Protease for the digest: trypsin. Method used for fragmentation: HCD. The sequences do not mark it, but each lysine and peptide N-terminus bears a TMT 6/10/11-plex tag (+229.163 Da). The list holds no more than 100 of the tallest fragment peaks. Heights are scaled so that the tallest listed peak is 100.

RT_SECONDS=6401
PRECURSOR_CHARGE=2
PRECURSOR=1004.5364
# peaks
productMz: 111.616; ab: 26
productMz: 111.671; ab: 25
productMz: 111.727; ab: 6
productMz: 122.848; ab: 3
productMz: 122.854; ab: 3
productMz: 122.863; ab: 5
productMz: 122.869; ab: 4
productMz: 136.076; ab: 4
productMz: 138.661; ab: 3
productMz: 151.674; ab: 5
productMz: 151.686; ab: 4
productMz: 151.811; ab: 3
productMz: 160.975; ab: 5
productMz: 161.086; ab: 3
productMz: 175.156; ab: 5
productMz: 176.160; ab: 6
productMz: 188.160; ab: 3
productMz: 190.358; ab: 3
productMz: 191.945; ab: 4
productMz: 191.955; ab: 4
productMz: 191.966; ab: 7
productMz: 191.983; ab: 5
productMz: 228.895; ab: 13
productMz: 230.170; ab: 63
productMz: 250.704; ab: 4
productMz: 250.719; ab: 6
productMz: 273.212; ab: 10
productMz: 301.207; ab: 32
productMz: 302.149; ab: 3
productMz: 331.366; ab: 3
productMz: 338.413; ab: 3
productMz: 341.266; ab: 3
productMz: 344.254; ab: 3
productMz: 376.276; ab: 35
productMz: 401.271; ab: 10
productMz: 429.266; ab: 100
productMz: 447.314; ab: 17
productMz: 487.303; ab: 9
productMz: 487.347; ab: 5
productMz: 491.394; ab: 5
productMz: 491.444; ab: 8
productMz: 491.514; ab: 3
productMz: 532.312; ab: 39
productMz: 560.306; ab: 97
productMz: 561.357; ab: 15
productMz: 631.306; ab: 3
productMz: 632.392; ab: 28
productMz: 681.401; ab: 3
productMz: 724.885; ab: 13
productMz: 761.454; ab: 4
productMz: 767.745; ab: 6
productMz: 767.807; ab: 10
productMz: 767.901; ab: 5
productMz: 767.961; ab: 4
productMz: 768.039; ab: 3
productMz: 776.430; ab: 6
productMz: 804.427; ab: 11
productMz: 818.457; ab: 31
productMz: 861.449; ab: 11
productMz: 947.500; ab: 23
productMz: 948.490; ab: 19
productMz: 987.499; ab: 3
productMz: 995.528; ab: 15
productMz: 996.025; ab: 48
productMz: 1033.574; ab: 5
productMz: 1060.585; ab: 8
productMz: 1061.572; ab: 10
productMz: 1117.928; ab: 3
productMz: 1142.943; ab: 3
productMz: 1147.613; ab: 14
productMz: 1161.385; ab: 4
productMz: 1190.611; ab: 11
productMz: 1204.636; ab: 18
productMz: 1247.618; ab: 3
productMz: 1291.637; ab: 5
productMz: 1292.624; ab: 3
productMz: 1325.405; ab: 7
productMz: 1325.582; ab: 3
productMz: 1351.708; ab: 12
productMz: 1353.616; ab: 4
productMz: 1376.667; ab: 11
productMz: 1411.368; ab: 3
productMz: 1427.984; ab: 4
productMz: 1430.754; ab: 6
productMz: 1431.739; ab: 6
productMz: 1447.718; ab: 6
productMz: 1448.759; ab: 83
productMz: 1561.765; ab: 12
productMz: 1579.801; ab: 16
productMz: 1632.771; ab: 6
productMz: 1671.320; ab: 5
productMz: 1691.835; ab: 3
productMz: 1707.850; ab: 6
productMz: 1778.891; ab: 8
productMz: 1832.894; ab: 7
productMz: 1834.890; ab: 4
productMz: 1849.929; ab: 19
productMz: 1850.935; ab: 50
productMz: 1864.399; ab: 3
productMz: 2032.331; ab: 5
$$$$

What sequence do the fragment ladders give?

From precursor m/z 1004.5364 and charge 2+, the neutral mass comes to 2007.058 Da.

Start at 19.018 (water plus a proton) and follow the y series from the C-terminus:
y1 376.276: +357.258 = K(+229.16)
y2 447.314: +71.038 = A
y3 561.357: +114.043 = N
y4 632.392: +71.035 = A
y? 818.457: +186.065 = possibly W, or A + D, or E + G (order not shown)
y? 947.500: +129.043 = E
y? 1060.585: +113.085 = L/I
y? 1147.613: +87.028 = S
y? 1204.636: +57.023 = G
y? 1351.708: +147.072 = F
y? 1448.759: +97.051 = P
y? 1579.801: +131.042 = M
y? 1707.850: +128.049 = Q
From the final y ion to the whole peptide (MH+): 300.22 = A with the terminal +229.16

The b-ion series, read from the N-terminus, with a start of 1.007 (one proton):
b1 301.207: +300.200 = A with the terminal +229.16
b2 429.266: +128.059 = Q
b3 560.306: +131.040 = M
b5 804.427: +244.121 = possibly F + P, or L/I + M (order not shown)
b6 861.449: +57.022 = G
b7 948.490: +87.041 = S
b8 1061.572: +113.082 = L/I
b9 1190.611: +129.039 = E
b10 1247.618: +57.007 = G
b11 1376.667: +129.049 = E
b12 1447.718: +71.051 = A
b13 1561.765: +114.047 = N
Final b -> MH+ less water: 428.29 = possibly A + K(+229.16) (order not shown)

Sequence matched: AQMPFGSIEGEANAK (theoretical mass 2007.050 Da). The steps do not tell L from I, so the letters chosen there are not shown by the ladders.

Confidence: confident, 99%
Labelled peaks:
- 230.170: intact tag
- 273.212: a1+
- 301.207: b1+
- 302.149: internal PFG
- 376.276: y1+
- 401.271: a2+
- 429.266: b2+
- 447.314: y2+
- 532.312: a3+
- 560.306: b3+
- 561.357: y3+
- 631.306: internal PFGSIE
- 632.392: y4+
- 724.885: y12++
- 776.430: a5+
- 804.427: b5+
- 818.457: y6+
- 861.449: b6+
- 947.500: y7+
- 948.490: b7+
- 995.528: precursor-H2O++
- 996.025: precursor-NH3++
- 1033.574: a8+
- 1060.585: y8+
- 1061.572: b8+
- 1147.613: y9+
- 1190.611: b9+
- 1204.636: y10+
- 1247.618: b10+
- 1351.708: y11+
- 1376.667: b11+
- 1430.754: y12-H2O+
- 1431.739: y12-NH3+
- 1447.718: b12+
- 1448.759: y12+
- 1561.765: b13+
- 1579.801: y13+
- 1707.850: y14+